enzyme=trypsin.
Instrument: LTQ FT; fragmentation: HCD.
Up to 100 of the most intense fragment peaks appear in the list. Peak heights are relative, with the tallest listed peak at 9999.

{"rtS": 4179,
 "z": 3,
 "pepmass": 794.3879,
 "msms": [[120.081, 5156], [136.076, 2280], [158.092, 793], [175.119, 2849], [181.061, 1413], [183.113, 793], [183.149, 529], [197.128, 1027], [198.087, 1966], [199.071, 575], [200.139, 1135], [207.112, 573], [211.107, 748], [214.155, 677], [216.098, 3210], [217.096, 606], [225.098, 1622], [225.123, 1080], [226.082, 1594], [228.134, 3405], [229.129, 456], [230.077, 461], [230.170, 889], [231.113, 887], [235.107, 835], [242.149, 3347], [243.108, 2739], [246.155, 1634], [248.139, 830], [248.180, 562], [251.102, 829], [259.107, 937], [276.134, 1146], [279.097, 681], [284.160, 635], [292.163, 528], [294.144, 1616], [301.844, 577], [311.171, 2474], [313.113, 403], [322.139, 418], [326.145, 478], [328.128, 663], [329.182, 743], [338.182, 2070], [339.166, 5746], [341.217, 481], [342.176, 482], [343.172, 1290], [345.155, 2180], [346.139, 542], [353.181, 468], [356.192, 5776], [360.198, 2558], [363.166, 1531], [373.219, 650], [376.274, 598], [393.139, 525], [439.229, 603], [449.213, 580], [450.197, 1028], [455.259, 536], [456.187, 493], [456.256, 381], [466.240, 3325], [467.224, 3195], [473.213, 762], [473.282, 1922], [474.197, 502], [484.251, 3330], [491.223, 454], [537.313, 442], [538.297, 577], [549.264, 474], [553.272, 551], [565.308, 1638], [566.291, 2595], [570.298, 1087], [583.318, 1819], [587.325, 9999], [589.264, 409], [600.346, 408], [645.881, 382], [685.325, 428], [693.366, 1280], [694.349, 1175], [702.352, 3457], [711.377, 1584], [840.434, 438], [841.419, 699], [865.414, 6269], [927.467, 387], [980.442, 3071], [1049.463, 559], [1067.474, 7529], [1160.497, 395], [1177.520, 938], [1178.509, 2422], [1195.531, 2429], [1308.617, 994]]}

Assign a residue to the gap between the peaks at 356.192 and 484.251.
Difference 128.059, in line with glutamine (Q) (residue mass 128.059).

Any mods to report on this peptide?
No, none to report.

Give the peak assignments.
175.119: y1 +R; 246.155: y2 +A; 360.198: y3 +N; 473.282: y4 +L; 587.325: y5 +N; 702.352: y6 +D; 865.414: y7 +Y; 980.442: y8 +D; 1067.474: y9 +S; 1195.531: y10 +Q; 1308.617: y11 +L; 243.108: b2 +QN; 356.192: b3 +L; 484.251: b4 +Q; 583.318: b5 +V; 711.377: b6 +Q; 158.092: y1-NH3; 229.129: y2-NH3; 343.172: y3-NH3; 456.256: y4-NH3; 570.298: y5-NH3; 685.325: y6-NH3; 1049.463: y9-H2O; 1177.520: y10-H2O; 1178.509: y10-NH3; 589.264: y10-H2O++; 225.098: b2-H2O; 226.082: b2-NH3; 338.182: b3-H2O; 339.166: b3-NH3; 466.240: b4-H2O; 467.224: b4-NH3; 565.308: b5-H2O; 566.291: b5-NH3; 693.366: b6-H2O; 694.349: b6-NH3; 840.434: b7-H2O; 841.419: b7-NH3; 927.467: b8-H2O; 198.087: SQ-H2O internal; 200.139: NL-CO internal; 207.112: FS-CO internal; 214.155: LQ-CO internal; 216.098: SQ internal; 217.096: FS-H2O internal; 228.134: NL internal; 230.077: DN internal; 235.107: FS internal; 242.149: LQ internal; 248.139: QF-CO internal; 251.102: DY-CO internal; 276.134: QF internal; 279.097: DY internal; 311.171: SQL-H2O internal; 329.182: SQL internal; 341.217: LQV internal; 342.176: NLN internal; 345.155: QFS-H2O internal; 363.166: QFS internal; 393.139: YDN internal; 455.259: NLQV internal; 491.223: QFSQ internal; 120.081: immonium F; 136.076: immonium Y

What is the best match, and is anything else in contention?
QNLQVQFSQLQSDYDNLNAR
Assignment confidence: confident, 99%

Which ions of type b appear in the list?
b2, b3, b4, b5 and b6.

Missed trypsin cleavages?
No missed sites.

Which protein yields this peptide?
Paramyosin (A0A286QYA2), residues 249 to 268.

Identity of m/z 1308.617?
Ion: y11. m/z: 1308.617. Corresponds to the last 11 residues (LQSDYDNLNAR), charge 1+.